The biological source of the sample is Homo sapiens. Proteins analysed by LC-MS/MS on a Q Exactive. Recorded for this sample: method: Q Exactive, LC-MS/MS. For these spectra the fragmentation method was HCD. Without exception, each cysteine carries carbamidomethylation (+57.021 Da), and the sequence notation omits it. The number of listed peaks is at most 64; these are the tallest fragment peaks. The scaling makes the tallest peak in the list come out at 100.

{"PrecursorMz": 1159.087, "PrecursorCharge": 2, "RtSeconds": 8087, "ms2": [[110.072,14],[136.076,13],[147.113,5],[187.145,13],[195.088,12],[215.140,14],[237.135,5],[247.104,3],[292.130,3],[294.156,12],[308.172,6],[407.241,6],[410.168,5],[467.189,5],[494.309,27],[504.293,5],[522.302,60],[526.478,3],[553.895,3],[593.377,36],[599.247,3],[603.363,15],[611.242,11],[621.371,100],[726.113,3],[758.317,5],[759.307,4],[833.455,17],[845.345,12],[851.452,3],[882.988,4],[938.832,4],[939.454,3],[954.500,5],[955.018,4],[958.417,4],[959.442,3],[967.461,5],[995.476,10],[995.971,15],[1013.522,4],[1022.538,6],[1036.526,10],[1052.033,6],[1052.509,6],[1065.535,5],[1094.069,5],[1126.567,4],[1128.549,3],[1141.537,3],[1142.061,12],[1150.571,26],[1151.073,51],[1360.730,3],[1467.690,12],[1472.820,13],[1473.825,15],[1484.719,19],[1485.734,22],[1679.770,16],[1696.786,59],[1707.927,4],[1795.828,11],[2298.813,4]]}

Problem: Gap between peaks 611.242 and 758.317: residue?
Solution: The distance between the peaks is 147.075, which fits the residue mass of phenylalanine (F), 147.068.

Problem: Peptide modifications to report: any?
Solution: Modifications to report: none.

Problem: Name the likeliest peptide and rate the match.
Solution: TLIGHVPDQREIISFGSGYGGN [very high]

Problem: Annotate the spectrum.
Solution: 621.371 -> b6, 522.302 -> b5, 1696.786 -> y16, 1151.073 -> p-NH3^2+ isotope, 593.377 -> a6, 494.309 -> a5, 1150.571 -> p-NH3^2+, 1485.734 -> y14 isotope, 1484.719 -> y14, 833.455 -> b8, 1679.770 -> y16-NH3, 1473.825 -> b13 isotope, 603.363 -> b6-H2O, 995.971 -> y19^2+ isotope, 215.140 -> b2, 110.072 -> imm(H), 187.145 -> a2, 1472.820 -> b13, 136.076 -> imm(Y), 195.088 -> internal GH, 845.345 -> y9, 1467.690 -> y14-NH3, 294.156 -> internal GHV, 611.242 -> y7, 995.476 -> y19^2+, 308.172 -> internal IGH, 407.241 -> internal IGHV, 1052.033 -> y20^2+, 467.189 -> y5, 504.293 -> b5-H2O, 758.317 -> y8, 237.135 -> internal HV, 410.168 -> y4, 954.500 -> b18^2+, 958.417 -> y10, 247.104 -> y3, 292.130 -> internal SFG

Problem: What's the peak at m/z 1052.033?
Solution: m/z 1052.033 is identified as y20^2+, representing the last 20 residues (IGHVPDQREIISFGSGYGGN), charge 2+.